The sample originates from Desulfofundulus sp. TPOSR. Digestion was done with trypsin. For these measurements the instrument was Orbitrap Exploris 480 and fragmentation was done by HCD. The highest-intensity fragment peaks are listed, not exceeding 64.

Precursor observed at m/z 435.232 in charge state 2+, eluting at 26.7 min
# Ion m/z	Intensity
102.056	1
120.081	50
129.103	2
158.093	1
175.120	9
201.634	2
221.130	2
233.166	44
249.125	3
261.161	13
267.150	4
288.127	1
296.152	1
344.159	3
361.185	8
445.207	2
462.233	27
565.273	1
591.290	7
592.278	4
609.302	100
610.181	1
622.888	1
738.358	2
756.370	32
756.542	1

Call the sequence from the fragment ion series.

The precursor has m/z 435.232 and charge 2+, which gives a neutral mass of 868.449 Da.

From the C-terminus, the y series, with water plus one proton (19.018) as its origin:
y1 175.120: +156.102 = R
y? 361.185: +186.065 = a gap that may be W, or A + D, or E + G (this step gives no order)
y? 462.233: +101.048 = T
y? 609.302: +147.069 = F
y? 756.370: +147.068 = F
What is left from the last y ion to MH+: 113.09 = L/I

What the steps support is LFFT[186.065 Da]R; they leave the rest open. I and L are not distinguished.

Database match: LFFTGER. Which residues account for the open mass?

GE accounts for the 186.065 gap (calc. 186.064).
Total: 868.444 Da calculated, 868.449 Da from the precursor.

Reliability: firm
Labelled peaks: 102.056 is immonium E; 120.081 is immonium F; 158.093 is y1-NH3; 175.120 is y1; 221.130 is internal-FT-CO; 233.166 is a2; 249.125 is internal-FT; 261.161 is b2; 296.152 is y5-H2O++; 344.159 is y3-NH3; 361.185 is y3; 445.207 is y4-NH3; 462.233 is y4; 591.290 is y5-H2O; 592.278 is y5-NH3; 609.302 is y5; 738.358 is y6-H2O; 756.370 is y6